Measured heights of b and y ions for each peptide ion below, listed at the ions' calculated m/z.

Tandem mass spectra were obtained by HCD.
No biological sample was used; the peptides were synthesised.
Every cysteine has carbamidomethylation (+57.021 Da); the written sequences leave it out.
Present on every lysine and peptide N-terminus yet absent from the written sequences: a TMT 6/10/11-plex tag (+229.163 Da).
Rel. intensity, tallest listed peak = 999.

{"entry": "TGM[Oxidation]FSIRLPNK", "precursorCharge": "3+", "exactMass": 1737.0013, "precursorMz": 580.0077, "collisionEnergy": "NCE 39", "mz": [294.189,331.218,350.731,376.276,388.239,428.782,485.324,490.319,519.784,528.840,535.275,576.326,587.371,602.374,682.343,700.456,704.403,769.375], "h": [250,150,40,270,70,30,130,180,80,60,80,10,999,200,40,240,30,50], "assignment": ["y3++","b1","y4++","y1","b2","y5++","y6++","y2","b7++","y7++","b3","b8++","y3","y8++","b4","y4","y10++","b5"]}

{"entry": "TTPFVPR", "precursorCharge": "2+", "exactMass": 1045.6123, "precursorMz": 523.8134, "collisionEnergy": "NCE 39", "mz": [175.119,272.172,331.218,371.240,432.266,518.309,615.361,676.387,716.409,775.455], "h": [999,380,270,50,529,40,360,879,200,400], "assignment": ["y1","y2","b1","y3","b2","y4","y5","b4","y6","b5"]}

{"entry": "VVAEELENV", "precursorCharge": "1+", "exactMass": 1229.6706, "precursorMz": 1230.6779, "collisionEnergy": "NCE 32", "mz": [232.129,329.239,428.307,499.344,628.387,757.429,870.513,999.556,1113.599], "h": [20,549,559,450,549,999,539,559,210], "assignment": ["y2","b1","b2","b3","b4","b5","b6","b7","b8"]}

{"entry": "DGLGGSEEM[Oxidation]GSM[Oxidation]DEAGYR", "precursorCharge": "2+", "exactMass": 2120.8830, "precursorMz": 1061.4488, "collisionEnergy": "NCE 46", "mz": [175.119,338.182,345.197,395.204,402.219,466.241,515.303,572.324,595.283,629.346,710.310,716.378,845.420,974.463], "h": [669,160,969,180,649,699,500,320,999,290,150,290,440,190], "assignment": ["y1","y2","b1","y3","b2","y4","b3","b4","y5","b5","y6","b6","b7","b8"]}

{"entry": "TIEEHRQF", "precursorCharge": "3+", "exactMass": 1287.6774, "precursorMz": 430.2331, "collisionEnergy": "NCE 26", "mz": [166.086,294.156,331.218,358.677,420.227,444.302,450.246,498.277,562.307,573.345,587.305,702.387,716.347,845.390], "h": [236,440,279,215,129,698,387,344,172,999,644,473,269,140], "assignment": ["y1","y4++","b1","y5++","b5++","b2","y3","b6++","b7++","b3","y4","b4","y5","y6"]}

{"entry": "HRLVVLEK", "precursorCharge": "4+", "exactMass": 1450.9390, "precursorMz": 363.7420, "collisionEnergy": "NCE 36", "mz": [262.169,318.711,367.229,368.245,376.276,417.779,474.321,505.318,523.330,618.402,636.414,735.483,834.551], "h": [440,360,60,939,999,480,80,470,30,30,30,150,90], "assignment": ["b2++","b3++","b1","b4++","y1","b5++","b6++","y2","b2","y3","b3","b4","b5"]}

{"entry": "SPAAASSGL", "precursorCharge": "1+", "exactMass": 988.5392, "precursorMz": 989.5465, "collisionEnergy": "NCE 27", "mz": [317.202,363.187,485.292,505.262,556.329,627.366,673.352,714.398,801.430,858.452], "h": [599,20,340,40,599,839,999,549,400,250], "assignment": ["b1","y4","b3","y6","b4","b5","y8","b6","b7","b8"]}

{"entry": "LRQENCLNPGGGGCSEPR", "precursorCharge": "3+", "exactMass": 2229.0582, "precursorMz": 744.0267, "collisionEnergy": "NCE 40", "mz": [175.119,250.181,272.172,314.211,343.254,378.732,401.214,435.753,487.211,488.246,499.355,515.769,572.311,627.414,629.332,648.277,677.859,705.298,706.369,734.880,756.457,762.320,791.901,802.333,819.341,870.500,876.363,915.433,973.416,1028.480,1030.530,1087.458,1143.614,1200.543,1257.657], "h": [430,40,999,20,50,120,30,140,60,60,60,420,110,20,420,40,10,50,20,20,60,90,20,20,270,100,529,10,819,30,100,160,60,30,190], "assignment": ["y1","b2++","y2","b3++","b1","b4++","y3","b5++","y10++","y4","b2","b6++","b7++","b3","b8++","y5","b9++","y6","b10++","b11++","b4","y7","b13++","y15++","y8","b5","y9","b15++","y10","b17++","b6","y11","b7","y12","b8"]}